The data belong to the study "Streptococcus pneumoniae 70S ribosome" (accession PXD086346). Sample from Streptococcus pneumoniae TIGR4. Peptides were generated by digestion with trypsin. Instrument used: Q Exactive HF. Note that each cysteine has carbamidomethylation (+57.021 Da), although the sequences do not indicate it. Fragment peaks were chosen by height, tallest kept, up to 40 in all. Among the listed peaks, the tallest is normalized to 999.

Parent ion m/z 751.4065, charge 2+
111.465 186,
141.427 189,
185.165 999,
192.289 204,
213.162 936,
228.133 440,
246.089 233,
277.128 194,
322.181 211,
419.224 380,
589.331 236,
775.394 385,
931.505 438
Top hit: IVLNMGVGEAVSNAK
Confidence: 90%
Modifications: none
Elemental formula: C64H112N18O21S
Precursor mass error: +1.0 ppm
Explained intensity: 72%
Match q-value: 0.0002
Species: Streptococcus pneumoniae
Residues whose order the peaks leave open: I1-V2, L3-V7, G8-E9, A10-V11, S12-K15
Fragment matches:
ion	m/z
a2	185.165
b2	213.162
internal-LN	228.133
internal-NM	246.089
y4	419.224
y6	589.331
y8	775.394